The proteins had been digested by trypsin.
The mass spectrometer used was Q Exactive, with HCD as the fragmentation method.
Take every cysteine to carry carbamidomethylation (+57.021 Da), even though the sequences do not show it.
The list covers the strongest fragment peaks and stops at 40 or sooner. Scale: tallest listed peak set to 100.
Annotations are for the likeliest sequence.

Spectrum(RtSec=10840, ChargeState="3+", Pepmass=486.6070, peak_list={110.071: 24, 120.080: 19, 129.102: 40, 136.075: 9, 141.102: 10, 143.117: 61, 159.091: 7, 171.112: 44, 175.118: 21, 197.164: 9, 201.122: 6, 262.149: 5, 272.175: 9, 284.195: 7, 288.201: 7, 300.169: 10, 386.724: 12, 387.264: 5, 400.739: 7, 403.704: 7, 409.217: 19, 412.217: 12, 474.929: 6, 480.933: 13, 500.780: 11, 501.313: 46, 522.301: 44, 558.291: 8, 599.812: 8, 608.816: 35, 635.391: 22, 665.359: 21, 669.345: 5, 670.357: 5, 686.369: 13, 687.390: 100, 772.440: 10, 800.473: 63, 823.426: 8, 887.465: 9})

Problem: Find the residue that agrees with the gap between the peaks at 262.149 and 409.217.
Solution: They sit 147.068 apart, and that matches phenylalanine (F) (residue mass 147.068).

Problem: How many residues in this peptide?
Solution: It has 12 residues.

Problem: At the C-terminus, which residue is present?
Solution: The residue is arginine (R).

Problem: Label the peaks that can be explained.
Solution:
110.071  imm. H
120.080  imm. F
175.118  y1+
262.149  y2+
386.724  y6++
403.704  b7-NH3++
409.217  y3+
412.217  b7++
480.933  precursor-NH3+++
500.780  y8++
522.301  y4+
558.291  y9++
599.812  y10-H2O++
608.816  y10++
635.391  y5+
665.359  y11++
669.345  b6-NH3+
686.369  b6+
772.440  y6+
823.426  b7+
887.465  y7+

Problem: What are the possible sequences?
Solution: KLTDIDHLLFSR
Match confidence: firm
Next best: n/a

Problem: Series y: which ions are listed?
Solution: y1, y2, y3, y4, y5, y6, y7, y8, y9, y10 and y11.

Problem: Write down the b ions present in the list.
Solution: b6 and b7.